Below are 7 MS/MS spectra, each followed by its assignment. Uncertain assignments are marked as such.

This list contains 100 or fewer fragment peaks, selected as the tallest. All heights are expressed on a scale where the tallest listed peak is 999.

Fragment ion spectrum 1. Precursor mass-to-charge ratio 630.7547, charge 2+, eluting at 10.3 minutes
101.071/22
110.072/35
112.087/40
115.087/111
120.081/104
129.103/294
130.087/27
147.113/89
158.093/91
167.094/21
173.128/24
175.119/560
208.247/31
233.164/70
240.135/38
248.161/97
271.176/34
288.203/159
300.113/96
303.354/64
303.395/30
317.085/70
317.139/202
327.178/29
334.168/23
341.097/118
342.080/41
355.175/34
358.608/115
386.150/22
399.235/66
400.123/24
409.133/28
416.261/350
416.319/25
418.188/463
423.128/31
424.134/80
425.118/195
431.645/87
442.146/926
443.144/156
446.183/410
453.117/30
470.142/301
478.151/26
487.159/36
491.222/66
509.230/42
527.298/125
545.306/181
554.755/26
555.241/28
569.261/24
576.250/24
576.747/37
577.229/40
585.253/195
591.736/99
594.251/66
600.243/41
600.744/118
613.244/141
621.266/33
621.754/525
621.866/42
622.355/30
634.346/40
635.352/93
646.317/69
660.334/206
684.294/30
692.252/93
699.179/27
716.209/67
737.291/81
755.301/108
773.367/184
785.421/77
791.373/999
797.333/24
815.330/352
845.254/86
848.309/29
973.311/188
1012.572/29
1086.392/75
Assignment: C[Carbamidomethyl]REMDEQIR and an aluminium ion in place of three protons (+23.958 Da), position not fixed by the fragments (highly likely)
Annotation:
| m/z | ion |
|---|---|
| 101.071 | immonium Q |
| 112.087 | immonium R-NH3 |
| 158.093 | y1-NH3 |
| 175.119 | y1 |
| 271.176 | y2-NH3 |
| 288.203 | y2 |
| 300.113 | b2-NH3 |
| 317.139 | b2 |
| 358.608 | b5++ |
| 399.235 | y3-NH3 |
| 416.261 | y3 |
| 418.188 | a3 |
| 423.128 | b6++ |
| 446.183 | b3 |
| 478.151 | b7-H2O++ |
| 487.159 | b7++ |
| 527.298 | y4-H2O |
| 545.306 | y4 |
| 577.229 | b4 |
| 621.754 | precursor-H2O++ |
| 684.294 | y5 |
| 699.179 | b5-NH3 |
| 716.209 | b5 |
| 815.330 | y6 |
| 845.254 | b6 |
| 973.311 | b7 |
| 1086.392 | b8 |

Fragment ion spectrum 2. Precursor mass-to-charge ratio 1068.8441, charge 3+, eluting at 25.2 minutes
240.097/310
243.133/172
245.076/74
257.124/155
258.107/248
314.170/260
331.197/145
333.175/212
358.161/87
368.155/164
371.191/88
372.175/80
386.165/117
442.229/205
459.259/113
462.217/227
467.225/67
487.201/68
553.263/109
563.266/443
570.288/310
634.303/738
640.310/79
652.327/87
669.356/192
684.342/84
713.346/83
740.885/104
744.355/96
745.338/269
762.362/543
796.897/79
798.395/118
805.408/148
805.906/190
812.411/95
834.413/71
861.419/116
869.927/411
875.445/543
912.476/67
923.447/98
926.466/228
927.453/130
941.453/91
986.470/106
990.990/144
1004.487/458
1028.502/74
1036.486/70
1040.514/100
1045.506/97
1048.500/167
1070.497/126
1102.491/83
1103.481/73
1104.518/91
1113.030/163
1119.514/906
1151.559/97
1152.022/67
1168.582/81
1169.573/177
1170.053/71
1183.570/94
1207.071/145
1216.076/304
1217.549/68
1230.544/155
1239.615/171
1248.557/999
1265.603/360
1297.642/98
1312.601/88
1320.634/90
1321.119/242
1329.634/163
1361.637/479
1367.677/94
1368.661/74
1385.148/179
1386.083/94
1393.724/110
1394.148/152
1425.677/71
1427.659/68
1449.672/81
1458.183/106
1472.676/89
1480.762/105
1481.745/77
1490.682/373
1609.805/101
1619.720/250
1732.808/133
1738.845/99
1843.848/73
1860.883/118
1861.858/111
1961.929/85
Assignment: none found

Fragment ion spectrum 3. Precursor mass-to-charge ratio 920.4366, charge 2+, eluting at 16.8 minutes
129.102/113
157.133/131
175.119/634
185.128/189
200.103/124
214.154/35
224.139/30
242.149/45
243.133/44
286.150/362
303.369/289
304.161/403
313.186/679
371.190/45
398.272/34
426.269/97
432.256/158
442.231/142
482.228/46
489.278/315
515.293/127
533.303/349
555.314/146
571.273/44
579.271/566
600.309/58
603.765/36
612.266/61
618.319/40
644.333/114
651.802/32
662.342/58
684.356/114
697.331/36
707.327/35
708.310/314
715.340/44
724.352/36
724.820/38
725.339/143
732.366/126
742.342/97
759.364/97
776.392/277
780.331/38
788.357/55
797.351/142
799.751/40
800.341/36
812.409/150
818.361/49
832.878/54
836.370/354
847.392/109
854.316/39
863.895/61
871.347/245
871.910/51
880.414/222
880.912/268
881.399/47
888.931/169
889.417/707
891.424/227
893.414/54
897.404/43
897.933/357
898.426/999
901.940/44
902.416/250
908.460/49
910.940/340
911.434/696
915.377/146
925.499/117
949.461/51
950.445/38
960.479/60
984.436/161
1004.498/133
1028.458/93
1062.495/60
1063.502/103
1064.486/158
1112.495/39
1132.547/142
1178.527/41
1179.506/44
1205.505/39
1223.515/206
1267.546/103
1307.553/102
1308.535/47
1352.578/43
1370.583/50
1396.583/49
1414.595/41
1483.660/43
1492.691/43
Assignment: IAQLEEQLDNETKER plus an aluminium ion in place of three protons (+23.958 Da), site not determined (highly likely)
Source protein: Myosin-9 (MYH9, P35579) | Species: Homo sapiens
Annotation:
| m/z | ion |
|---|---|
| 157.133 | a2 |
| 175.119 | y1 |
| 185.128 | b2 |
| 200.103 | AQ internal |
| 214.154 | QL-CO internal |
| 242.149 | QL internal |
| 286.150 | y2-H2O |
| 304.161 | y2 |
| 313.186 | b3 |
| 371.190 | EQL internal |
| 398.272 | a4 |
| 426.269 | b4 |
| 432.256 | y3 |
| 515.293 | y4-H2O |
| 533.303 | y4 |
| 579.271 | b5 |
| 644.333 | y5-H2O |
| 662.342 | y5 |
| 708.310 | b6 |
| 759.364 | y6-NH3 |
| 776.392 | y6 |
| 818.361 | b7-H2O |
| 836.370 | b7 |
| 863.895 | y14++ |
| 891.424 | y7 |
| 911.434 | precursor-H2O++ |
| 949.461 | b8 |
| 1004.498 | y8 |
| 1064.486 | b9 |
| 1132.547 | y9 |
| 1178.527 | b10 |
| 1307.553 | b11 |
| 1396.583 | y11-H2O |
| 1414.595 | y11 |

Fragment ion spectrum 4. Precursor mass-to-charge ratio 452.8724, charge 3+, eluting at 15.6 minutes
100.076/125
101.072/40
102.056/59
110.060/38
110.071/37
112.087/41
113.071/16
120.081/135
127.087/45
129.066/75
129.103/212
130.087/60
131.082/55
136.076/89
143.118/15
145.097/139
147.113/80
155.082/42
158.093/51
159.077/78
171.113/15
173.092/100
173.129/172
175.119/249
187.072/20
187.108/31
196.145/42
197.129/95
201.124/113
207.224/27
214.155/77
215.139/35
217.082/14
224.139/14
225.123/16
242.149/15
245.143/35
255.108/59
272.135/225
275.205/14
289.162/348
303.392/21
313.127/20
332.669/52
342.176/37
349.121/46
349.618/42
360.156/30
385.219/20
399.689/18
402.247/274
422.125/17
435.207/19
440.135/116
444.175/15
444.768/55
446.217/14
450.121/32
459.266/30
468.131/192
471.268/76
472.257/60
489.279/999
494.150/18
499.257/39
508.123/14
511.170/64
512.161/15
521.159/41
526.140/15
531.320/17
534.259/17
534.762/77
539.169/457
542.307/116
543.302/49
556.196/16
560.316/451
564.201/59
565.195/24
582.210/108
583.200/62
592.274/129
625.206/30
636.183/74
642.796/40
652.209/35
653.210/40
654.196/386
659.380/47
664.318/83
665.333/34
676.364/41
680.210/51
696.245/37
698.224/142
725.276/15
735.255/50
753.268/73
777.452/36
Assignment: ATDAEADVASLNR with an aluminium ion in place of three protons (+23.958 Da); the site is not settled (highly likely)
Annotation:
| m/z | ion |
|---|---|
| 102.056 | immonium E |
| 112.087 | immonium R-NH3 |
| 131.082 | AS-CO internal |
| 143.118 | VA-CO internal |
| 145.097 | a2 |
| 155.082 | b2-H2O |
| 158.093 | y1-NH3 |
| 159.077 | AS internal |
| 171.113 | VA internal |
| 173.092 | b2 |
| 173.129 | SL-CO internal |
| 175.119 | y1 |
| 187.072 | DA internal |
| 201.124 | SL internal |
| 217.082 | TD internal |
| 245.143 | y4++ |
| 272.135 | y2-NH3 |
| 289.162 | y2 |
| 385.219 | y3-NH3 |
| 399.689 | y7++ |
| 402.247 | y3 |
| 435.207 | y8++ |
| 471.268 | y4-H2O |
| 472.257 | y4-NH3 |
| 489.279 | y4 |
| 542.307 | y5-H2O |
| 560.316 | y5 |
| 659.380 | y6 |
| 680.210 | b7-H2O |
| 698.224 | b7 |

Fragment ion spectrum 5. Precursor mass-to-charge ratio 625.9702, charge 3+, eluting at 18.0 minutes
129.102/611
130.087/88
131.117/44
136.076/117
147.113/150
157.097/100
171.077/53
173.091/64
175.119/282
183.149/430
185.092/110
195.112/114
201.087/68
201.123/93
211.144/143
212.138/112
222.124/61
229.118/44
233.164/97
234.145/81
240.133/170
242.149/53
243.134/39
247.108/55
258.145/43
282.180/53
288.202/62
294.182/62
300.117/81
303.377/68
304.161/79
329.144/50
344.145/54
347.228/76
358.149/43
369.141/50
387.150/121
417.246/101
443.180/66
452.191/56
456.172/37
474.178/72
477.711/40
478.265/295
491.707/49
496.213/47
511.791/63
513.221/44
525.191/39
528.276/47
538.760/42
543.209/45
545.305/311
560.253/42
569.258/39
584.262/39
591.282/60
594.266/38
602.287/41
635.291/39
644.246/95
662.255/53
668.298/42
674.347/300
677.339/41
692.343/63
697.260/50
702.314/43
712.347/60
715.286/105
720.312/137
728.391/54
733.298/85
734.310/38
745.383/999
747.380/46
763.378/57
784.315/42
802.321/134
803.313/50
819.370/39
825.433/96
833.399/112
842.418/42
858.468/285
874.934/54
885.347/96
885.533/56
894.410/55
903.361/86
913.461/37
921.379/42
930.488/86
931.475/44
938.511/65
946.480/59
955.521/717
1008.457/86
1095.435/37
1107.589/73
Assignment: no confident match

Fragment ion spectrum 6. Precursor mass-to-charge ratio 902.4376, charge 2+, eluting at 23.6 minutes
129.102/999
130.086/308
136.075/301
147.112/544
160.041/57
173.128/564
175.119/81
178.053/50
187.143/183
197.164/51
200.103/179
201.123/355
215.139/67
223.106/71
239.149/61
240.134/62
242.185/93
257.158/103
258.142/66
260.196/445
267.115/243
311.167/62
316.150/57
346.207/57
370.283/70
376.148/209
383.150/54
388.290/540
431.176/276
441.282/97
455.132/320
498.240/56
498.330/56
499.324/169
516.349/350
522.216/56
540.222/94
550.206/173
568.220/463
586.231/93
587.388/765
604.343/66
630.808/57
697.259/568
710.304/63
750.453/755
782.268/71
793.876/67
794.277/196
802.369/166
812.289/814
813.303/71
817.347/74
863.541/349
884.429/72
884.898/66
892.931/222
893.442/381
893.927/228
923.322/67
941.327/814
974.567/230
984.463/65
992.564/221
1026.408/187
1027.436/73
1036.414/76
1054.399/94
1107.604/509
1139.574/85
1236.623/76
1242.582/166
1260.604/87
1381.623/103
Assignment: SIDDLEDELYAQKLK with an aluminium ion in place of three protons (+23.958 Da) (unlocalised) (highly likely)
Source protein: Tropomyosin alpha-1 chain (TPM1, P09493) | Species: Homo sapiens
Annotation:
| m/z | ion |
|---|---|
| 129.102 | y1-H2O |
| 130.086 | y1-NH3 |
| 136.075 | immonium Y |
| 147.112 | y1 |
| 173.128 | a2 |
| 200.103 | AQ internal |
| 201.123 | b2 |
| 242.185 | y2-H2O |
| 257.158 | QK internal |
| 260.196 | y2 |
| 316.150 | b3 |
| 370.283 | y3-H2O |
| 388.290 | y3 |
| 441.282 | AQKL internal |
| 455.132 | b4 |
| 499.324 | y4-NH3 |
| 516.349 | y4 |
| 540.222 | a5 |
| 550.206 | b5-H2O |
| 568.220 | b5 |
| 587.388 | y5 |
| 697.259 | b6 |
| 750.453 | y6 |
| 794.277 | b7-H2O |
| 802.369 | y13++ |
| 812.289 | b7 |
| 863.541 | y7 |
| 893.927 | precursor-NH3++ |
| 923.322 | b8-H2O |
| 941.327 | b8 |
| 974.567 | y8-H2O |
| 992.564 | y8 |
| 1036.414 | b9-H2O |
| 1054.399 | b9 |
| 1107.604 | y9 |
| 1236.623 | y10 |

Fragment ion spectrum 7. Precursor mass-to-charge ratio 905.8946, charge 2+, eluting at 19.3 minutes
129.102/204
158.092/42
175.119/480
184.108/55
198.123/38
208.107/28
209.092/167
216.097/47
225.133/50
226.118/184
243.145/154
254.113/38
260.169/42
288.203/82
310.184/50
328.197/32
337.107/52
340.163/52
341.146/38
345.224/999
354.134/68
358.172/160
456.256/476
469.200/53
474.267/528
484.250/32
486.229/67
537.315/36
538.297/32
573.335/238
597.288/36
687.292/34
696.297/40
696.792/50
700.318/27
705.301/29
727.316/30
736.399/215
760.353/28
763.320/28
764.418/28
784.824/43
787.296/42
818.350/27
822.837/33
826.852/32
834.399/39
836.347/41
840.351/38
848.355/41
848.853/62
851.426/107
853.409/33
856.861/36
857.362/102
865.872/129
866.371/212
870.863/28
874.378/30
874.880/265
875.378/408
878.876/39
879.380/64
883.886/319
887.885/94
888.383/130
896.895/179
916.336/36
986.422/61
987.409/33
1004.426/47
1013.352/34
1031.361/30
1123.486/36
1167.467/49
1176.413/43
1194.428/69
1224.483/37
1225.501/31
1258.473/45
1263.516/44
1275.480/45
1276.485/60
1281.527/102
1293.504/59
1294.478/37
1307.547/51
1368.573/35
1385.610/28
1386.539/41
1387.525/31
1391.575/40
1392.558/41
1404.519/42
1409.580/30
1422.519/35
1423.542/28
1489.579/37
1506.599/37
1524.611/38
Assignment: NKDQGTYEDYVEGLR plus an aluminium ion in place of three protons (+23.958 Da), site not determined (highly likely)
Source protein: Myosin light polypeptide 6 (MYL6, P60660) | Species: Homo sapiens
Annotation:
| m/z | ion |
|---|---|
| 158.092 | y1-NH3 |
| 175.119 | y1 |
| 225.133 | b2-H2O |
| 226.118 | b2-NH3 |
| 243.145 | b2 |
| 288.203 | y2 |
| 328.197 | y3-NH3 |
| 340.163 | b3-H2O |
| 341.146 | b3-NH3 |
| 345.224 | y3 |
| 358.172 | b3 |
| 456.256 | y4-H2O |
| 469.200 | b4-NH3 |
| 474.267 | y4 |
| 486.229 | b4 |
| 573.335 | y5 |
| 727.316 | y12++ |
| 736.399 | y6 |
| 784.824 | y13++ |
| 840.351 | y14-NH3++ |
| 875.378 | y7 |
| 896.895 | precursor-H2O++ |
| 986.422 | y8-H2O |
| 1004.426 | y8 |
| 1307.547 | y11-H2O |

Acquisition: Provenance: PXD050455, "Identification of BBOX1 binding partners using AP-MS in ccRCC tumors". Sample organism: Homo sapiens. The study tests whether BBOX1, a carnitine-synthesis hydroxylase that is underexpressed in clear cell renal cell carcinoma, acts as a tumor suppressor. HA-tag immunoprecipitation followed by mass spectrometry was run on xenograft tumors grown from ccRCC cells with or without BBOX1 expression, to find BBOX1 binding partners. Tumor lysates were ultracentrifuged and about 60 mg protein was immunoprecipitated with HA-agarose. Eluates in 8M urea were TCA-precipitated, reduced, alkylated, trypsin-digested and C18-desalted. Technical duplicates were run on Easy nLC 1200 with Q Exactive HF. Recorded for this sample: material: cell-derived xenograft tumor; extract: HA-agarose immunoprecipitate, tryptic digest. Digestion was done with trypsin. Spectra were recorded on Q Exactive HF using HCD fragmentation.